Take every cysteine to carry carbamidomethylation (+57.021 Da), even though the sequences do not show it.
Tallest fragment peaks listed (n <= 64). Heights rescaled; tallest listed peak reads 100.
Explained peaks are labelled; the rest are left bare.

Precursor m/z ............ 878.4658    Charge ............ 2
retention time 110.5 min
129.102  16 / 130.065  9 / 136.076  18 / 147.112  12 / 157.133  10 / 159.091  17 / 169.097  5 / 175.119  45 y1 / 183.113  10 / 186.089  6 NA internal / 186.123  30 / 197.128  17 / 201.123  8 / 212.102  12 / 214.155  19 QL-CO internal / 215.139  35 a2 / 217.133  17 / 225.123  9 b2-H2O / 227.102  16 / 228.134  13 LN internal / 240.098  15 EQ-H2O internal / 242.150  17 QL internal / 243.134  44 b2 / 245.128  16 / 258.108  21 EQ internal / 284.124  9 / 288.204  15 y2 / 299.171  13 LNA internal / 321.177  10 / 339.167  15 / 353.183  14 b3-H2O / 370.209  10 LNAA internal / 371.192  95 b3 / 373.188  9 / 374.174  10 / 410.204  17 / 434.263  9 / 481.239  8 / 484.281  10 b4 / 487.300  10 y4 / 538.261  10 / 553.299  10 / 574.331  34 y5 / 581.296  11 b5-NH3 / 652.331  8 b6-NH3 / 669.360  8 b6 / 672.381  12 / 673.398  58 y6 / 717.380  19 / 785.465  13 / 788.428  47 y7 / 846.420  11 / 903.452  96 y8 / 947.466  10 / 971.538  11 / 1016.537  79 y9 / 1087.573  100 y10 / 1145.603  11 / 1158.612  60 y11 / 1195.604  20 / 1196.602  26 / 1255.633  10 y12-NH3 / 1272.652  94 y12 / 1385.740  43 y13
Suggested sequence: IEQLNAAIDDVSAQLR (prob. 0.99)
PTMs: none
Elemental formula: C74H126N22O27
Monoisotopic mass: 1754.9163 Da
Precursor mass error: +0.4 ppm
Cleavages seen: 13 of 15
Neutral mass: 1754.917 Da
Order not shown by the fragments: I1-E2, A13-Q14

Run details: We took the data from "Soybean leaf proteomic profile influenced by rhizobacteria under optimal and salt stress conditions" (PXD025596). This one is from Glycine max. Sample details: material: leaf; setting: growth chamber, vermiculite; time: 28 days after planting. Protein cleavage by trypsin. Data were collected on Q Exactive HF.